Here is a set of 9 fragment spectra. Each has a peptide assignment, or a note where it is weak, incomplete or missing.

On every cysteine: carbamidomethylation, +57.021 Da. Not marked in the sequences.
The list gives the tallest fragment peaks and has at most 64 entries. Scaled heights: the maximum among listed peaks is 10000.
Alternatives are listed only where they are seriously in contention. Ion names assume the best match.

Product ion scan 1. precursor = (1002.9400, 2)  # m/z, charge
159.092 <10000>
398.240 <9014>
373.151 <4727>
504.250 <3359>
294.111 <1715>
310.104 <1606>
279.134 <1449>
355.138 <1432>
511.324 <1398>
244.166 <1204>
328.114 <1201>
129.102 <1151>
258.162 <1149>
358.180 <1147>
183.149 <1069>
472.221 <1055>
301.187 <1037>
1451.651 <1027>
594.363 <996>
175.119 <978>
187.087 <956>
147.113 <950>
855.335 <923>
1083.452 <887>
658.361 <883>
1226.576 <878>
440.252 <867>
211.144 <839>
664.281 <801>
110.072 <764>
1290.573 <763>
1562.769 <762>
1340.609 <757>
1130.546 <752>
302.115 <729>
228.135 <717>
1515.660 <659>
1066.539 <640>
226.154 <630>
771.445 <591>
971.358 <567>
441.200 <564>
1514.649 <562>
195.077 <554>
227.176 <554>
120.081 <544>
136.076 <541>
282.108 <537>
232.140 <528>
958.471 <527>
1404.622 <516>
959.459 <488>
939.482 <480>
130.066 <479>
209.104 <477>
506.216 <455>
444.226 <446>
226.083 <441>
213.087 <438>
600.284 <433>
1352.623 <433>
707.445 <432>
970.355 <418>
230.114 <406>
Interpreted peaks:
y1 147.113
y2 244.166
y3 301.187
y4 398.240
y5 511.324
y6 658.361
y7 771.445
y10 1130.546
y11 1290.573
y12 1404.622
b3 373.151
b4 472.221
b5 600.284
y1-H2O 129.102
y2-H2O 226.154
y6-CH4SO 594.363
y7-CH4SO 707.445
y10-CH4SO 1066.539
y11-CH4SO 1226.576
y13-NH3 1515.660
b3-H2O 355.138
a4 444.226
int(LP-CO) 183.149
int(LP) 211.144
int(VQ) 228.135
int(DW) 302.115
int(M(+15.99)LP) 358.180
imm(W) 159.092
Candidates:
  ADWVQNCDDEIM(+15.99)LPGPK selected as M+1, moderate
  ADWVQ(+0.98)NCDDEIM(+15.99)LPGPK, very low
  ADWVQN(+0.98)CDDEIM(+15.99)LPGPK, very low
Either deamidation, or the instrument picked a heavier isotope.

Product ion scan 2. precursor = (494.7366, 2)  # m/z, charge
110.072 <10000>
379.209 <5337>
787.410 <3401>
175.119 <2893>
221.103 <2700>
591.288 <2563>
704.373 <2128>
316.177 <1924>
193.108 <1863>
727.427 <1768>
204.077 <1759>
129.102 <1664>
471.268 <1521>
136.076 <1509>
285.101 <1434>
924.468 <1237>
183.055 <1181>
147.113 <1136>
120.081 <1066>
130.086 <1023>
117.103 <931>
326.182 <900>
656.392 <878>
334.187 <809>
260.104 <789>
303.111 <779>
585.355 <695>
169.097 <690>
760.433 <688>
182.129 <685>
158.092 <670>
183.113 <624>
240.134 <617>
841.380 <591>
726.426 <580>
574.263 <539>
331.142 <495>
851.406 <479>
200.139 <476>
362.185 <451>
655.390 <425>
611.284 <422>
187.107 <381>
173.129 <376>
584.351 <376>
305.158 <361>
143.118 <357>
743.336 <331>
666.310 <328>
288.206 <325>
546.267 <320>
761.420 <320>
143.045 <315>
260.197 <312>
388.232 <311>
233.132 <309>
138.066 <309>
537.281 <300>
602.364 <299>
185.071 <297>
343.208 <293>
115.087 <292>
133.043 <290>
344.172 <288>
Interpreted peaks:
y1 175.119
y3 379.209
y5 591.288
y6 704.373
y7 851.406
b2 285.101
y1-NH3 158.092
y2-NH3 305.158
y3-NH3 362.185
y5-NH3 574.263
y7-CH4SO 787.410
b2-CH4SO 221.103
b3-CH4SO 334.187
b5-CH4SO 546.267
imm(H) 110.072
imm(F) 120.081
Candidates:
  HM(+15.99)LPN(+0.98)GFR, very high
Modifications: oxidation on M2 and deamidation on N5 | Calculated monoisotopic mass: 987.4596 Da | Mass error: -1.0 ppm | Bonds covered: 5 of 7

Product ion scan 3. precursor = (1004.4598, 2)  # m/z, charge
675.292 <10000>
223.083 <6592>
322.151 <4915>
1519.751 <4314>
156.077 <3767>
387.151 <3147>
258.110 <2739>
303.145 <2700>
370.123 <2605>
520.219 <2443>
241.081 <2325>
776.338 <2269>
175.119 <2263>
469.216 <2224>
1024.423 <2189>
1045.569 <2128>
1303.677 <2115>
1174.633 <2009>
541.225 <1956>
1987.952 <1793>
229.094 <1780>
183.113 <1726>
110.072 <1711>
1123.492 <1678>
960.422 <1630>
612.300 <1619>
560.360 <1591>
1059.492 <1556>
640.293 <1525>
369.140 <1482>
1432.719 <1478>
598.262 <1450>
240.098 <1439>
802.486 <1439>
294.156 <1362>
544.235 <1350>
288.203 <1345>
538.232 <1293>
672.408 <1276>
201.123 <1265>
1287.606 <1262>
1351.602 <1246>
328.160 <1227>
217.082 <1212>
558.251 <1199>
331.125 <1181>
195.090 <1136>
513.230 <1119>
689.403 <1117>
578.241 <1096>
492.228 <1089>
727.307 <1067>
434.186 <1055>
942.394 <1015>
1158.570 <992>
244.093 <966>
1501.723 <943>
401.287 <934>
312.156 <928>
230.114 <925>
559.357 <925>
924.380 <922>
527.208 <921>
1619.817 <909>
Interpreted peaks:
y1 156.077
y2 303.145
y3 434.186
y5 578.241
y6 675.292
y7 776.338
y9 1024.423
y10 1123.492
y12 1351.602
b2 201.123
b5 558.251
y9-CH4SO 960.422
y10-CH4SO 1059.492
y12-CH4SO 1287.606
b2-H2O 183.113
b3-H2O 312.156
b5-NH3 541.225
b6-NH3 640.293
int(NNV) 328.160
int(SEN) 331.125
int(PGSMF) 520.219
imm(H) 110.072
Candidates:
  LSENNVEVVTM(+15.99)TPGSMFH, very high
Modifications: oxidation on M11 | Calculated monoisotopic mass: 2006.9078 Da | Mass error: -1.4 ppm | Bonds covered: 11 of 17

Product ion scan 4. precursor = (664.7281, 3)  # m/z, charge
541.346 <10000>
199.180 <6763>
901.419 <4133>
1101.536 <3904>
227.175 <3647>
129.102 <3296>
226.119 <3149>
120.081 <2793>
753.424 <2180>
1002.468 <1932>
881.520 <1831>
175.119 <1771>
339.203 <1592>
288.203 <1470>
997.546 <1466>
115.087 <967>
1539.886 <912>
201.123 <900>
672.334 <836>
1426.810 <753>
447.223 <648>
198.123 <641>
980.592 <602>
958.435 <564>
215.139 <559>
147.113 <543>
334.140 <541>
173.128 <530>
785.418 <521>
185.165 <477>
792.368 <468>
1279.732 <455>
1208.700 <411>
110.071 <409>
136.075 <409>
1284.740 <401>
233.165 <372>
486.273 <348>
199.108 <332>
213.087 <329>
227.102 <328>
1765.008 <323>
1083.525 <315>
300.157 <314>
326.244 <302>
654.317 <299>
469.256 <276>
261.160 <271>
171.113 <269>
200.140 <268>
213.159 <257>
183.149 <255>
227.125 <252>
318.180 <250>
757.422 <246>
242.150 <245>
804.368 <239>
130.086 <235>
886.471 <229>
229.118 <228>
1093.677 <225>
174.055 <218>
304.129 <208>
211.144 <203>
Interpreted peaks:
y1 175.119
y5 541.346
y7 753.424
y8 881.520
y9 980.592
y10 1093.677
y11 1208.700
y12 1279.732
y13 1426.810
y14 1539.886
y16 1765.008
b2 227.175
a2 199.180
int(GL) 171.113
int(LP-CO) 183.149
int(LV-CO) 185.165
int(PQ-CO) 198.123
int(DL-CO) 201.123
int(LP) 211.144
int(PD) 213.087
int(LV) 213.159
int(PQ) 226.119
int(DL) 229.118
int(LF-CO) 233.165
int(QL) 242.150
int(LF) 261.160
int(ADL) 300.157
int(FAD) 334.140
int(LPQ) 339.203
int(LFAD) 447.223
int(PQLF) 486.273
int(PQLFAD) 672.334
imm(F) 120.081
Candidates:
  ILPQLFADLVKPDPGLVR selected as M+1, very high
Modifications: none | Calculated monoisotopic mass: 1990.1615 Da | Bonds covered: 11 of 17

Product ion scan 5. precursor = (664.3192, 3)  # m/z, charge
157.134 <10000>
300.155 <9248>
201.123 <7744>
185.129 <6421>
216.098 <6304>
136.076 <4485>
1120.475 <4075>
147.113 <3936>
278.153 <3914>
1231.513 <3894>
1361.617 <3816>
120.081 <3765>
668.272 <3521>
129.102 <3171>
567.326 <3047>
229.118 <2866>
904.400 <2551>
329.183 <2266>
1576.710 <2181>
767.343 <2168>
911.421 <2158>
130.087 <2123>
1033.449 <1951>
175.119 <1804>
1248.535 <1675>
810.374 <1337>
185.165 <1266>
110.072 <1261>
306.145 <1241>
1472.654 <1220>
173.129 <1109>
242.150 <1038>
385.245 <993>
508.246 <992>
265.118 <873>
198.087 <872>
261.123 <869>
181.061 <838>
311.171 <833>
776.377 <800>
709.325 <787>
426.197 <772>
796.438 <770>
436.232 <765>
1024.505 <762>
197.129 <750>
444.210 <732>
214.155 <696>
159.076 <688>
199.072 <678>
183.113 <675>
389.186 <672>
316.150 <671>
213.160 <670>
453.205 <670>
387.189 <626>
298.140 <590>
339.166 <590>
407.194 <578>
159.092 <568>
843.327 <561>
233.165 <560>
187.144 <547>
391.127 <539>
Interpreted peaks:
y1 147.113
y2 278.153
y3 407.194
y4 508.246
y5 668.272
y6 767.343
y7 904.400
y8 1033.449
y9 1120.475
y10 1248.535
y11 1361.617
y13 1576.710
b2 185.129
b3 300.155
y1-H2O 129.102
y1-NH3 130.087
y3-H2O 389.186
y10-NH3 1231.513
y12-NH3 1472.654
a2 157.134
int(IS-CO) 173.129
int(IS-H2O) 183.113
int(SQ-H2O) 198.087
int(IS) 201.123
int(QL-CO) 214.155
int(SQ) 216.098
int(DI) 229.118
int(QL) 242.150
int(DIS-H2O) 298.140
int(ISQ-H2O) 311.171
int(DIS) 316.150
int(ISQ) 329.183
int(ADIS) 387.189
int(CTE) 391.127
int(DISQ) 444.210
imm(H) 110.072
Candidates:
  LADISQLQSEHVCTEMK selected as M+2, very high
Modifications: only the fixed ones | Calculated monoisotopic mass: 1987.9343 Da | Bonds covered: 14 of 16

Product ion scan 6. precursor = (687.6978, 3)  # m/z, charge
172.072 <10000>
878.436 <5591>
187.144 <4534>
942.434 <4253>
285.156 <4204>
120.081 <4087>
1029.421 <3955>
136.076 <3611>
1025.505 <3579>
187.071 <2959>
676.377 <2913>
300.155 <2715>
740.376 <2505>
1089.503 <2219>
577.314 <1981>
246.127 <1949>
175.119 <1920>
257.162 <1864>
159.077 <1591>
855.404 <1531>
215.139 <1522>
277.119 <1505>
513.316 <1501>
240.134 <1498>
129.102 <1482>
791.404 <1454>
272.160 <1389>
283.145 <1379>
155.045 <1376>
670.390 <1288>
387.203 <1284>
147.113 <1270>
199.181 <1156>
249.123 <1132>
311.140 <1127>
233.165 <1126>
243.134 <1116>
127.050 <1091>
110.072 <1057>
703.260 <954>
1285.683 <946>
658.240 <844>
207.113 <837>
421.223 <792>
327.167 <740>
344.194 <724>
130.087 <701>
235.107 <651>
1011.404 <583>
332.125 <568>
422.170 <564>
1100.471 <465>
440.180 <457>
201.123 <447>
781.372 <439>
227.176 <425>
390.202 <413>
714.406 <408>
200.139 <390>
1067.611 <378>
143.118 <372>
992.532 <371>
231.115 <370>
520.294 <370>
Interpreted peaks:
y1 147.113
y6 714.406
y10 1067.611
y12 1285.683
b2 215.139
b3 272.160
y1-H2O 129.102
y1-NH3 130.087
a2 187.144
Candidates:
  TLGMTSAISMAGPKPIDIEK selected as M+1, low

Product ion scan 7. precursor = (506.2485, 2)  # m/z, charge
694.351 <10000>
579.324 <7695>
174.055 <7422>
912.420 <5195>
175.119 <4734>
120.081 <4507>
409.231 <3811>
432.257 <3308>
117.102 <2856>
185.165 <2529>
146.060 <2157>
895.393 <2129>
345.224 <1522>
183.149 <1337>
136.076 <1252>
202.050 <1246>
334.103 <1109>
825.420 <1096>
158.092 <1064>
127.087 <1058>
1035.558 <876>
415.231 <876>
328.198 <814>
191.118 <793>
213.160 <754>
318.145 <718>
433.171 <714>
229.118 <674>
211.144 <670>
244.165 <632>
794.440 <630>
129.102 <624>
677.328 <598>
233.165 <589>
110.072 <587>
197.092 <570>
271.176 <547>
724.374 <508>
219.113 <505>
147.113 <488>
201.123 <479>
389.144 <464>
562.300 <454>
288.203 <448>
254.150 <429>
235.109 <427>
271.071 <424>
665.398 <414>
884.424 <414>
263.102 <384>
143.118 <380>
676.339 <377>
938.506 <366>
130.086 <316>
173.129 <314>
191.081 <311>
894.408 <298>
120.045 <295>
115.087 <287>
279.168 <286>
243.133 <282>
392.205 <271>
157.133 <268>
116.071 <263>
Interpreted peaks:
y1 175.119
y2 288.203
y3 345.224
y4 432.257
y5 579.324
y6 694.351
y7 912.420
b2 318.145
b3 433.171
y1-NH3 158.092
y2-NH3 271.176
y3-NH3 328.198
y4-NH3 415.231
y5-NH3 562.300
y6-H2O 676.339
y6-NH3 677.328
y7-H2O 894.408
y7-NH3 895.393
int(FS) 235.109
int(DF) 263.102
int(W(+31.99)D) 334.103
imm(F) 120.081
Candidates:
  VW(+31.99)DFSGLR, high
Modifications: dioxidation on W2 | Calculated monoisotopic mass: 1010.4821 Da | Mass error: +0.3 ppm | Bonds covered: 7 of 7

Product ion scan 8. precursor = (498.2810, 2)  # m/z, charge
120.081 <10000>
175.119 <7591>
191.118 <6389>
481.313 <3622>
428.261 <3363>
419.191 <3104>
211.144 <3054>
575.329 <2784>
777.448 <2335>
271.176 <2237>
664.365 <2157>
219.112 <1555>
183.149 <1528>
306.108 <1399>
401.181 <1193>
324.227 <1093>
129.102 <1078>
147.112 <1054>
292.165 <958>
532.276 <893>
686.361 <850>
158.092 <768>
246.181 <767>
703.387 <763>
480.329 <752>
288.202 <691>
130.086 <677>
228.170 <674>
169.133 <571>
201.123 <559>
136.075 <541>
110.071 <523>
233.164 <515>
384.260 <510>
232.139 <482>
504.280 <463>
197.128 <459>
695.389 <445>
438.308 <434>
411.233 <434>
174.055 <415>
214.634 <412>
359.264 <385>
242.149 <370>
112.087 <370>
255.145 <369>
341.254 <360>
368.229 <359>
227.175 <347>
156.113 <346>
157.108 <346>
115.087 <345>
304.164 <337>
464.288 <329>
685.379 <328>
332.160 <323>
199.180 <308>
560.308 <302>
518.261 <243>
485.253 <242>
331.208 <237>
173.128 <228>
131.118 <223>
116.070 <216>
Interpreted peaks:
y1 147.112
y2 246.181
y3 359.264
y5 664.365
y6 777.448
b2 219.112
y1-H2O 129.102
y1-NH3 130.086
y2-H2O 228.170
y3-H2O 341.254
y4-NH3 560.308
a2 191.118
int(LSW(+31.99)-H2O) 401.181
int(LSW(+31.99)) 419.191
int(SW(+31.99)LV) 518.261
int(LSW(+31.99)L) 532.276
imm(F) 120.081
Candidates:
  AFLSW(+31.99)LVK, moderate

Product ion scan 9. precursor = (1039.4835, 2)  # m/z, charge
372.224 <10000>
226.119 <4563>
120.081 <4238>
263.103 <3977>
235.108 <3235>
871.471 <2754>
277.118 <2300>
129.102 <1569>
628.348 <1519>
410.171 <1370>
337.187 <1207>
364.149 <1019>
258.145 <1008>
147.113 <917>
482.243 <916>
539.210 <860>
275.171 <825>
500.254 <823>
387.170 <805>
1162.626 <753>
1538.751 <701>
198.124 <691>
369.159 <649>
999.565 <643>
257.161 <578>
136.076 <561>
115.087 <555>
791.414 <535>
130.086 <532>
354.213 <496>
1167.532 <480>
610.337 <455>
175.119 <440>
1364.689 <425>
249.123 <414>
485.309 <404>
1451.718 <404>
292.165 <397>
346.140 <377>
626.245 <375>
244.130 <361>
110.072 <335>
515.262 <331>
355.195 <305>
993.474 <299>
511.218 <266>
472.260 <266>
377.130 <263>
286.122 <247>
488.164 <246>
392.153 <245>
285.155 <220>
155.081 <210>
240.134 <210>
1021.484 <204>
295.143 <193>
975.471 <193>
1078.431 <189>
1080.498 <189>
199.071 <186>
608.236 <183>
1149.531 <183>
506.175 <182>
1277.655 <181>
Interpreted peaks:
y1 147.113
y2 275.171
y3 372.224
y4 485.309
y8 871.471
y9 999.565
y10 1162.626
y11 1277.655
y12 1364.689
y13 1451.718
y14 1538.751
b2 263.103
b3 410.171
b4 539.210
b5 626.245
y1-H2O 129.102
y1-NH3 130.086
y2-H2O 257.161
y2-NH3 258.145
y3-H2O 354.213
y3-NH3 355.195
b5-H2O 608.236
a2 235.108
a4 511.218
int(PG) 155.081
int(PQ-CO) 198.124
int(PQ) 226.119
int(FE-CO) 249.123
int(FE) 277.118
int(PGM) 286.122
int(YK) 292.165
int(FF) 295.143
int(FES-H2O) 346.140
int(FES) 364.149
int(SSSD) 377.130
int(PGMT) 387.170
int(PGMTI) 500.254
imm(F) 120.081
imm(Y) 136.076
Candidates:
  DFFESSSDYKPGMTIPQK selected as M+1, very high
Modifications: none | Calculated monoisotopic mass: 2075.9510 Da | Bonds covered: 13 of 17

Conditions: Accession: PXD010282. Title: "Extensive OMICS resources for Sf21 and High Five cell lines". The study's record names Spodoptera frugiperda and Trichoplusia ni. Digested with trypsin. Fragments with a clear isotope pattern were recalculated as singly charged ions.